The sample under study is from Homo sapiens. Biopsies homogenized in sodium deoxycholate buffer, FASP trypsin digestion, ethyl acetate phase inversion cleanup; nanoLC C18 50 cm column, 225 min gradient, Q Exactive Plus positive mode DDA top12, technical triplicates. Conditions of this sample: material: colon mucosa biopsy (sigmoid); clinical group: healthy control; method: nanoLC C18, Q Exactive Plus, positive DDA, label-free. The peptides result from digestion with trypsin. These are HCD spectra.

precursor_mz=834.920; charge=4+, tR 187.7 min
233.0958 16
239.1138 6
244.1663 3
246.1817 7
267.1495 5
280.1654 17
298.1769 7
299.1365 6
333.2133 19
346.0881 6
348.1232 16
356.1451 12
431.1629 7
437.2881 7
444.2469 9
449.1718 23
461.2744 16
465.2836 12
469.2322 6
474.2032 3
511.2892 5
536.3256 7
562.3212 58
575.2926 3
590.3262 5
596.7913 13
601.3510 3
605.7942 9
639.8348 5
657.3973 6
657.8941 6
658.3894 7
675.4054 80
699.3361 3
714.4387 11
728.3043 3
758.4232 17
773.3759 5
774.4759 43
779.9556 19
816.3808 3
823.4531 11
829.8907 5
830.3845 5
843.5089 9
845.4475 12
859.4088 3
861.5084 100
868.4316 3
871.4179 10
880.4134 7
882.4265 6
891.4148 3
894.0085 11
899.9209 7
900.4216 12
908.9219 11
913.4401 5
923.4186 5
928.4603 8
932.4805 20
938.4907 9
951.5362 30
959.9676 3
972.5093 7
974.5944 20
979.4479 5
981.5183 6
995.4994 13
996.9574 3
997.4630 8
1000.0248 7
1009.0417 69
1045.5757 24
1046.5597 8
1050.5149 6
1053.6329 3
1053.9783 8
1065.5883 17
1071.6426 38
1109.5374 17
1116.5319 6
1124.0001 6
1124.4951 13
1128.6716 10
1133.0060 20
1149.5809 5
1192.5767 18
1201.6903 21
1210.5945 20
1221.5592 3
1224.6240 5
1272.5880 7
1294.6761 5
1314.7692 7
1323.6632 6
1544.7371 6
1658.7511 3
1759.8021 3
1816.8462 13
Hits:
- SEMTPEELQKREEEEFNTGPLSVLTQSVK with an M+1 precursor	90%
PTMs: none | Elemental formula: C142H231N37O53S | Matched intensity: 48% | Bonds covered: 15 of 28 | Neutral mass: 3335.651 Da (M+1 peak) | Stretches of unproven order: S1-M3, P5-E15, V28-K29
Fragment annotation:
246.1817	y2
333.2133	y3
461.2744	y4
562.3212	y5
675.4054	y6
774.4759	y7
861.5084	y8
974.5944	y9
1071.6426	y10
536.3256	y10++
1128.6716	y11
348.1232	b3
449.1718	b4
923.4186	b15++
996.9574	b16++
1053.9783	b17++
1133.0060	b19++
444.2469	y4-NH3
657.3973	y6-H2O
1053.6329	y10-H2O
995.4994	y18-NH3++
431.1629	b4-H2O
1124.0001	b19-H2O++
1124.4951	b19-NH3++
1272.5880	b22-H2O++
233.0958	internal-MT
280.1654	internal-PLS-H2O
298.1769	internal-PLS
356.1451	internal-PEE
469.2322	internal-PEEL
997.4630	b16++ isotope